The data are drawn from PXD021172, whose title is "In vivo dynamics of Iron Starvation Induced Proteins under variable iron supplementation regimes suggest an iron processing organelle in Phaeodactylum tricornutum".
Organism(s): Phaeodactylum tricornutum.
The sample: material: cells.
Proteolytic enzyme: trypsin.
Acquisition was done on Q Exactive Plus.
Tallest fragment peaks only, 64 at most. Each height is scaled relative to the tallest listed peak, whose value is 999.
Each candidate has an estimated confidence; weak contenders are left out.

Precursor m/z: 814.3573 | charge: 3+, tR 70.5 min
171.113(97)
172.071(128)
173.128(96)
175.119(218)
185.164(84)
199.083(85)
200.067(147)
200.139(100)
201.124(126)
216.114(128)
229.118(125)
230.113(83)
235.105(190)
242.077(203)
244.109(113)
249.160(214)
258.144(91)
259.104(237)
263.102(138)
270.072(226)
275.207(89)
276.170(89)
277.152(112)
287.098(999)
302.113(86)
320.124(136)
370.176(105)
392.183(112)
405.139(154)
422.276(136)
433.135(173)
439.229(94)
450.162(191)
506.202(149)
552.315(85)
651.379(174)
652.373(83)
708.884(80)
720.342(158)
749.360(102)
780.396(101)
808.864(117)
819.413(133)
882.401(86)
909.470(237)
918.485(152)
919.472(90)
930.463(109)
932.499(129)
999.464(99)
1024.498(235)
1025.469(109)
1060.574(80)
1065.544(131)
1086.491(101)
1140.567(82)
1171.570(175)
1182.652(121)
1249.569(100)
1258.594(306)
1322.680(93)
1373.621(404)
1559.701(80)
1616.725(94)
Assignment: [Carbamidomethyl]-NDYIDFGWDSFDEETQFKK (0.80); else ND[Carbamidomethyl]YIDFGWDSFDEETQFKK (0.05)
Measured neutral mass: 2440.050 Da
Labelled peaks, assuming the first:
- b1, 172.071
- int ID-CO, 201.124
- int GW-CO, 216.114
- int ID, 229.118
- int TQ, 230.113
- int SF, 235.105
- int GW, 244.109
- a2, 259.104
- int DF, 263.102
- b2-NH3, 270.072
- y2, 275.207
- int FK, 276.170
- b2, 287.098
- int WD, 302.113
- int DFG, 320.124
- int DYI, 392.183
- y3, 422.276
- b3-NH3, 433.135
- b3, 450.162
- int DFGW, 506.202
- y5, 651.379
- y13++, 808.864
- y14++, 882.401
- y7, 909.470
- y8, 1024.498
- y9, 1171.570
- y10, 1258.594
- y11, 1373.621
- y12, 1559.701
- y13, 1616.725